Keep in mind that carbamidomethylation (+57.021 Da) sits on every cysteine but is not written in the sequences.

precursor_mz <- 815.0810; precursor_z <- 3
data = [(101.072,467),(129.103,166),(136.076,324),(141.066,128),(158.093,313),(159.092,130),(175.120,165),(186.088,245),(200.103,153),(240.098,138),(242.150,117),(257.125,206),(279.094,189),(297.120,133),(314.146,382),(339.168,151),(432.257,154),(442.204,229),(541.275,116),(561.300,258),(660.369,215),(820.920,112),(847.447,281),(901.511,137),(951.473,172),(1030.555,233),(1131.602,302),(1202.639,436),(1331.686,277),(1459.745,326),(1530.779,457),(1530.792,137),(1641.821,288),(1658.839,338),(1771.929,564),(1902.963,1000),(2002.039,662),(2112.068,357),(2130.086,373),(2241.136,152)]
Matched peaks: 175.120 y_1 +R, 432.257 y_3 +KE, 561.300 y_4 +E, 660.369 y_5 +V, 901.511 y_7 +QL, 1030.555 y_8 +Q(+0.98), 1131.602 y_9 +T, 1202.639 y_10 +A, 1331.686 y_11 +E, 1459.745 y_12 +Q, 1530.779 y_13 +A, 1658.839 y_14 +Q, 1771.929 y_15 +L, 1902.963 y_16 +M, 2002.039 y_17 +V, 2130.086 y_18 +Q, 186.088 b_2 +NA, 314.146 b_3 +Q, 442.204 b_4 +Q, 541.275 b_5 +V, 1641.821 y_14-NH3, 820.920 y_14-H2O 2+, 2112.068 y_18-H2O, 2241.136 y_19-NH3, 297.120 b_3-NH3, 158.093 a_2, 200.103 internal-AQ, 242.150 internal-LQ, 257.125 internal-QQ, 101.072 Imm-Q
Putative peptide: NAQQVMLQAQEATQ(+0.98)QLVEKER - probable, 95%
Mods: deamidation on Q14 | Molecular formula: C101H171N31O37S | Matched intensity: 83% | Backbone bonds with an ion: 17 of 20 | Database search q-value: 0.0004 | Neutral mass: 2442.221 Da | Residues the ladder does not order: N1-A2, Q15-L16, K19-E20

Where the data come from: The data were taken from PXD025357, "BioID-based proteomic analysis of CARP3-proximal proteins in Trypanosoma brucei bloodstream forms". Material from Trypanosoma brucei was analysed. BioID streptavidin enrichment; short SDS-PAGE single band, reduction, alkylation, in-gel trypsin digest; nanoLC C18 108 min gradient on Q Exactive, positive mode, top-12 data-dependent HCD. The peptides result from digestion with trypsin. The mass spectrometer was Q Exactive. Fragments with a clear isotope pattern were recalculated as singly charged ions.